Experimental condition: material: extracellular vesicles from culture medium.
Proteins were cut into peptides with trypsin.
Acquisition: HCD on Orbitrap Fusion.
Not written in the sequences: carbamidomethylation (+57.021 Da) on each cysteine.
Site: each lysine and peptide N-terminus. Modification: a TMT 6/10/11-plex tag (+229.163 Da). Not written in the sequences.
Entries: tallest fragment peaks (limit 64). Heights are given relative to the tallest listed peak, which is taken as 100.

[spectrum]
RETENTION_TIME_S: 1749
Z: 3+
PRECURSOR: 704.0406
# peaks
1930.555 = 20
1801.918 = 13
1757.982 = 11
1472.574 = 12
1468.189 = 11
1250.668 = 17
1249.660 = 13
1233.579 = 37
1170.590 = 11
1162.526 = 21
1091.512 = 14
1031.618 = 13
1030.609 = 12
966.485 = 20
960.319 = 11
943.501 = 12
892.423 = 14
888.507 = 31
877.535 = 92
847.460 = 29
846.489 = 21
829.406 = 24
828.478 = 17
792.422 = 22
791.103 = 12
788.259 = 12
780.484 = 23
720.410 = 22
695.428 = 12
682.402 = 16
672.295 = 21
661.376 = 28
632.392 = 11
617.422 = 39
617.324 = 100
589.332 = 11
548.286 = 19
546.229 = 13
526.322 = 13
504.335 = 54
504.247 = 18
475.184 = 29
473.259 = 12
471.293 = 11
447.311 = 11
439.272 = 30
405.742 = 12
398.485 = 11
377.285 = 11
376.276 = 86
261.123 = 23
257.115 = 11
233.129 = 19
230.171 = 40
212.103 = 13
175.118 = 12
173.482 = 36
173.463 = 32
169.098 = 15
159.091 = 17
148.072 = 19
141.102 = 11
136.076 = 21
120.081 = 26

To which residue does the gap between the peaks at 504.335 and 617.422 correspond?
Subtraction gives 113.087, which matches the residue mass of leucine or isoleucine (L/I) (113.084).

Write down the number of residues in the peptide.
It contains 14 residues.

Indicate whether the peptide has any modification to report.
Yep: deamidation on N5.

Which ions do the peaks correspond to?
immonium F at 120.081, immonium Y at 136.076, internal-AP-CO at 141.102, internal-AP at 169.098, cleaved tag at 230.171, internal-PY-CO at 233.129, internal-PY at 261.123, y1 at 376.276, y5++ at 439.272, internal-PN(+0.98)FD at 475.184, b2 at 504.247, y2 at 504.335, a3 at 589.332, b3 at 617.324, y3 at 617.422, y4 at 780.484, b5 at 829.406, y5 at 877.535, b7 at 1091.512, b8 at 1162.526, b9 at 1233.579

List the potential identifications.
NCIPN(+0.98)FDAAPYLQK
How sure: 95%

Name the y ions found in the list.
y1, y2, y3, y4 and y5.

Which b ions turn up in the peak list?
b2, b3, b5, b7, b8 and b9.